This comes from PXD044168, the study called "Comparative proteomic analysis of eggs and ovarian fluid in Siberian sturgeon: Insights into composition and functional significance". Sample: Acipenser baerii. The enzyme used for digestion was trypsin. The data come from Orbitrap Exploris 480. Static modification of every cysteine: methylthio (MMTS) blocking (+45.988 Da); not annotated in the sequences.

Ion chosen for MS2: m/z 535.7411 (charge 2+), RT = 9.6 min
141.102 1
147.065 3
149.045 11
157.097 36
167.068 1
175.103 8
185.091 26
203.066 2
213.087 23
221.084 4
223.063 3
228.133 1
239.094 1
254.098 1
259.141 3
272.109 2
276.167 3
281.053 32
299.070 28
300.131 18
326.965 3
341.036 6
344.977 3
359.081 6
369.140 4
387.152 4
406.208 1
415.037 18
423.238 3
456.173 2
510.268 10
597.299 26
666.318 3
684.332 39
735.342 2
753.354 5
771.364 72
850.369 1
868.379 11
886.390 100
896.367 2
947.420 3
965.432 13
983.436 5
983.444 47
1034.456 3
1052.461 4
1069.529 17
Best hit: SPDSSSSFTR
Est. probability: 99%
PTMs: none; Elemental formula: C43H67N13O19; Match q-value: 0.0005; Measured neutral mass: 1069.468 Da; Stretches of unproven order: none
Identified fragments: y2 = 276.167; y3 = 423.238; y4 = 510.268; y5 = 597.299; y6 = 684.332; y7 = 771.364; y8 = 886.390; y9 = 983.444; b2 = 185.091; b4 = 387.152; b9 = 896.367; y2-NH3 = 259.141; y3-NH3 = 406.208; y6-H2O = 666.318; y7-H2O = 753.354; y8-H2O = 868.379; y9-H2O = 965.432; b4-H2O = 369.140; b5-H2O = 456.173; a2 = 157.097; int. DS = 203.066; int. PD = 213.087